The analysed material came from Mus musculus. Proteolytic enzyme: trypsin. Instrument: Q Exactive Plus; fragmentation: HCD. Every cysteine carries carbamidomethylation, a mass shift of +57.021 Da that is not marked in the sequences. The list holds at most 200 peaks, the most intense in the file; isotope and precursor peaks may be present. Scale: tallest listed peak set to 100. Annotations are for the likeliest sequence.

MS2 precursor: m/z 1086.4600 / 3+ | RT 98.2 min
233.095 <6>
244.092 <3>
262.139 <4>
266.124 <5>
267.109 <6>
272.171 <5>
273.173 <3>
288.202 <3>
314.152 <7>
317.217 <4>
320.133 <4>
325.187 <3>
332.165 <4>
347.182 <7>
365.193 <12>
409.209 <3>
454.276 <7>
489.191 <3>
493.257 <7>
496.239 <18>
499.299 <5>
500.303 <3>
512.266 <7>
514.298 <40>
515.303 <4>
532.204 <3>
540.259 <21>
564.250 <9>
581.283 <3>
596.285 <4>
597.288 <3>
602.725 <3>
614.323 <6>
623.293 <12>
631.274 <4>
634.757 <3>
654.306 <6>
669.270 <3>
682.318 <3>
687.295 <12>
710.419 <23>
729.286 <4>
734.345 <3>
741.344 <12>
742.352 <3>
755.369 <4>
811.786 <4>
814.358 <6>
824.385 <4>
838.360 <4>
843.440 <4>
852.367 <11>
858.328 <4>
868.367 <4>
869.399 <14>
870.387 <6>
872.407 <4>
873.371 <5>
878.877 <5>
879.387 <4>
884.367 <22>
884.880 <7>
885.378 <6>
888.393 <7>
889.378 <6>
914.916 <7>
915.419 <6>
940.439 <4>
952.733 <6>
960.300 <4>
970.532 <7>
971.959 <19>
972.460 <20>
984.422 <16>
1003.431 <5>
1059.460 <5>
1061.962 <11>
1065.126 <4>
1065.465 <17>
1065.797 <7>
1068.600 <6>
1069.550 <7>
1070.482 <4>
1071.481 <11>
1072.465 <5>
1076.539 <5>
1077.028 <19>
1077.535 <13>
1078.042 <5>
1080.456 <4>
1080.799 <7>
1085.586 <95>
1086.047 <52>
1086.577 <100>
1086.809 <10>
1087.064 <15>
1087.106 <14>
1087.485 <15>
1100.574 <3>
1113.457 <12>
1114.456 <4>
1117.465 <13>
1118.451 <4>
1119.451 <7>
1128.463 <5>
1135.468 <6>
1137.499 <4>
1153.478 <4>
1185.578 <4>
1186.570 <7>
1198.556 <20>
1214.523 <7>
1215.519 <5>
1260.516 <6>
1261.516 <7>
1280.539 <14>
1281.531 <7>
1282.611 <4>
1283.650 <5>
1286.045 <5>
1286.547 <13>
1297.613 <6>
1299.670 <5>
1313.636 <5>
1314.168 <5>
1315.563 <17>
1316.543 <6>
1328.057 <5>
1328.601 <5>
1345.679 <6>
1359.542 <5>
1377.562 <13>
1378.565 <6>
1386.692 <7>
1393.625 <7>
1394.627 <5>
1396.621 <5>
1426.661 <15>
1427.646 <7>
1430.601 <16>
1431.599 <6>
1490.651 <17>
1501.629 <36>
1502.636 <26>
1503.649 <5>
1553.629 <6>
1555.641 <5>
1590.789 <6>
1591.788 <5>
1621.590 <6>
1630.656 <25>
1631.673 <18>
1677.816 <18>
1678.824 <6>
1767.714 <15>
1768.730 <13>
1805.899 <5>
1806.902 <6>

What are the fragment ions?
262.139 [y2 +DK], 409.209 [y3 +F], 496.239 [y4 +S], 654.306 [y6 +GT], 741.344 [y7 +S], 869.399 [y8 +Q], 984.422 [y9 +D], 1113.457 [y10 +E], 1214.523 [y11 +T], 1315.563 [y12 +T], 1430.601 [y13 +D], 1501.629 [y14 +A], 1630.656 [y15 +E], 1767.714 [y16 +H], 884.367 [y16^2+], 1061.962 [y19^2+ +NQI], 1286.045 [y22^2+ +WFD], 233.095 [b2 +MT], 332.165 [b3 +V], 540.259 [b5 +AH], 687.295 [b6 +M(ox)], 873.371 [b7 +W], 1135.468 [b9 +FD], 1377.562 [b11 +NQ], 1490.651 [b12 +I], 814.358 [b13^2+ +H], 878.877 [b14^2+ +E], 852.367 [y8-NH3], 314.152 [b3-H2O], 623.293 [b6-CH4SO], 1117.465 [b9-H2O], 1426.661 [b12-CH4SO], 1128.463 [b19-H2O^2+], 512.266 [a5], 1065.126 [parent-CH4SO^3+], 1080.456 [parent-H2O^3+], 244.092 [internal-DQ], 267.109 [internal-HE], 742.352 [y7 iso1], 879.387 [b14^2+ iso1], 1080.799 [parent-H2O^3+ iso1], 1114.456 [y10 iso1], 1215.519 [y11 iso1], 1286.547 [y22^2+ iso1], 1378.565 [b11 iso1], 1431.599 [y13 iso1], 1502.636 [y14 iso1], 1503.649 [y14 iso2], 1631.673 [y15 iso1], 1768.730 [y16 iso1]

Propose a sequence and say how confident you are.
MTVAHM(ox)WFDNQIHEADTTEDQSGTSFDK, very strong, 99%

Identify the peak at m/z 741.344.
m/z 741.344 corresponds to y7, i.e. the last 7 residues (SGTSFDK), charge 1+.

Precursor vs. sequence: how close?
The error is -4.0 ppm relative to the theoretical m/z of 1086.4644.

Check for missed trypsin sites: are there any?
No, none.